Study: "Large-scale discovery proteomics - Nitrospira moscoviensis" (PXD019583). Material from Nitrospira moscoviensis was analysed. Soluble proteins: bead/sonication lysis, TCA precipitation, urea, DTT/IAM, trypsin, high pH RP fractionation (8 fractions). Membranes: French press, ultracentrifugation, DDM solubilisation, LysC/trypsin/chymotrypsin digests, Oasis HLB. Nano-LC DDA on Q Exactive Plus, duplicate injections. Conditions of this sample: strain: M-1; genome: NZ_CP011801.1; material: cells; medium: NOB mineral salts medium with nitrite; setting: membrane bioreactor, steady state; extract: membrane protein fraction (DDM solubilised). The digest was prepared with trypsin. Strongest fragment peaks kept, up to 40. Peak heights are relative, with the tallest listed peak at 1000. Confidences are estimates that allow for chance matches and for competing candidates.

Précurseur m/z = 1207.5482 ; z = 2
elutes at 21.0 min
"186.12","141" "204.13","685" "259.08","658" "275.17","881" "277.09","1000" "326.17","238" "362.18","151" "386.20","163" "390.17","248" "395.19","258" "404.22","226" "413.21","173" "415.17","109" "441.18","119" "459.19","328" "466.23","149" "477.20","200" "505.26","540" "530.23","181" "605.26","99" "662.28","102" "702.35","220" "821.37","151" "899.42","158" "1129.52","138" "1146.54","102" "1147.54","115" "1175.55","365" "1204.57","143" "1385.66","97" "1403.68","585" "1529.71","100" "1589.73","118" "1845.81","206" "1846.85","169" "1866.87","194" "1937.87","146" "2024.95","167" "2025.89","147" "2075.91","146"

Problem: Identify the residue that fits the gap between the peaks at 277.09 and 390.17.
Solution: gap=113.08; residue=leucine or isoleucine (L/I); residue mass=113.08

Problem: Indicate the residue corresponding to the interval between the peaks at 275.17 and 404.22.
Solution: Subtraction gives 129.05, which matches the residue mass of glutamate (E) (129.04).

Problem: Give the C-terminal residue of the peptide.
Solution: K, lysine.

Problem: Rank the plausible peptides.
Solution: [+27.9949]-TM[+15.9949]ISAGGYADTRPVESNDTEAGK
Match probability: 90%

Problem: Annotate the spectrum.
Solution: b2 (277.09); y3 (275.17); y2 (204.13); b2-H2O (259.08); y13 (1403.68); y5 (505.26); parent-CH4SO++ (1175.55); b4-H2O (459.19); b3 (390.17); b3-CH4SO (326.17); y4 (404.22); y13++ (702.35); b4 (477.20); y18 (1866.87); b5-H2O (530.23); b4-CH4SO (413.21); y4-H2O (386.20); a3 (362.18); y8 (821.37); b12-CH4SO (1204.57); y2-H2O (186.12); y11 isotope (1147.54); b7 (662.28); y11 (1146.54); b6 (605.26); y13-H2O (1385.66)

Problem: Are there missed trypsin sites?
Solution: No site was missed.

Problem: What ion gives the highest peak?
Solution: m/z: 277.09 | Ion: b2 | Description: the first 2 residues (TM), charge 1+

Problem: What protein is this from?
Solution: OmpA-like domain-containing protein (NITMOv2_2507, A0A0K2GD97), residues 468 to 490.